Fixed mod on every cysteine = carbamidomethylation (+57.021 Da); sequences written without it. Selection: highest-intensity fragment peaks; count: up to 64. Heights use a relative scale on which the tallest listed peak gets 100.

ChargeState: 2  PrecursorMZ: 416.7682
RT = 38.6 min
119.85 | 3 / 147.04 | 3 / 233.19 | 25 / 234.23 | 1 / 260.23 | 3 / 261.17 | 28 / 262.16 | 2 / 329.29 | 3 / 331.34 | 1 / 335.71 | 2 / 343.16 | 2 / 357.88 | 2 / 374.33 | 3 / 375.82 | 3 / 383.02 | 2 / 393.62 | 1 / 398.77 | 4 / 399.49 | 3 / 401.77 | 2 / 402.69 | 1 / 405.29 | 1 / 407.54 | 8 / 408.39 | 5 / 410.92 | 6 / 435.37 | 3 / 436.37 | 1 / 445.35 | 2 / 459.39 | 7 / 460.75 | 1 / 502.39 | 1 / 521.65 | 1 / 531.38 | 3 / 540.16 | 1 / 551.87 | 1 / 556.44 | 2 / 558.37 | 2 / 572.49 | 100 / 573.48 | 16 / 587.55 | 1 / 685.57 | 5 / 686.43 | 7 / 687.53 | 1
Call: FLLQAIK
Chance of being right: 0.99
Next best: none
PTMs: none
Elemental formula: C41H69N9O9
Explained intensity: 67%
Cleavages seen: 5 of 6
Measured neutral mass: 831.522 Da
Order taken from the database: Q4-A5
Peak identities: {"147.04": "y1", "260.23": "y2", "459.39": "y4", "572.49": "y5", "685.57": "y6", "261.17": "b2", "374.33": "b3", "686.43": "b6", "233.19": "a2", "687.53": "b6 13C"}

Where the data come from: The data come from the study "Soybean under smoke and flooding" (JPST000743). Experimental condition: organism: Glycine max. Enzymatic digestion was performed using trypsin. The peptides were measured on LTQ Orbitrap. The fragment scans are low resolution (about ±0.5 m/z).